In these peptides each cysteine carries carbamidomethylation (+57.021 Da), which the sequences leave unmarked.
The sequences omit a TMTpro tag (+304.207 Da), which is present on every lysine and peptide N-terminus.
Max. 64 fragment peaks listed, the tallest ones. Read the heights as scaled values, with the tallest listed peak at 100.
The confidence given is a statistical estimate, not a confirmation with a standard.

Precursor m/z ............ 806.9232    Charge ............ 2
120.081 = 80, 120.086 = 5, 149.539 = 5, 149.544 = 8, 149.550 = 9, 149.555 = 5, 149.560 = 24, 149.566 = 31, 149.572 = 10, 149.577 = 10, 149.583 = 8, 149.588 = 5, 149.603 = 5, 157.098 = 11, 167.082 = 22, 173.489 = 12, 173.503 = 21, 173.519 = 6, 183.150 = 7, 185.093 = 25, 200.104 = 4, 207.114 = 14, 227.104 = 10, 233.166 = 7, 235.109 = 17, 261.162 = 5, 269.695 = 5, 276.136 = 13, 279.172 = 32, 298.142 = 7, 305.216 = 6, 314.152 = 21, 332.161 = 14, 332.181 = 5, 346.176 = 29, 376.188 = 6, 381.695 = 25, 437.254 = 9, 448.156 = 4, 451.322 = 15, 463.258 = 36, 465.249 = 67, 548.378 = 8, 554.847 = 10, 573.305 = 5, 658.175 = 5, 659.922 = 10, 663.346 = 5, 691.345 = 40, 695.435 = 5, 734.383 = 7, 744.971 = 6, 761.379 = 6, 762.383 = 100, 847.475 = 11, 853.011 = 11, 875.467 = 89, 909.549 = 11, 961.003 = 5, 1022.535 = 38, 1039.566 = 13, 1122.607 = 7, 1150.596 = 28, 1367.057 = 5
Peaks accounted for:
- b4+, 762.383
- b5+, 875.467
- imm(F), 120.081
- b1+, 465.249
- b3+, 691.345
- b6+, 1022.535
- y4+, 463.258
- y2+, 279.172
- b7+, 1150.596
- int(PS), 185.093
- int(PS-H2O), 167.082
- int(PSF-H2O), 314.152
- int(SF), 235.109
- int(PSF), 332.161
- int(SF-CO), 207.114
- int(FQ), 276.136
- a5+, 847.475
- int(PS-CO), 157.098
- int(PE), 227.104
- a1+, 437.254
- a7+, 1122.607
- int(PEA), 298.142
- a4+, 734.383
- cleaved tag, 305.216
- y2-H2O+, 261.162
- a3+, 663.346
- y5-H2O+, 573.305
Likeliest peptide: CPEALFQPSFL
Certainty: fair
Also possible: CPEAIFQPSFL, speculative
I/L variants: identical fragment masses.
Observed mass: 1611.832 Da

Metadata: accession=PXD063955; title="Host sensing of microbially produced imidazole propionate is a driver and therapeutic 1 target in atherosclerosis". Species: Mus musculus. Protein cleavage by trypsin. Mass spectrometer: Orbitrap Fusion. Fragmentation method: HCD.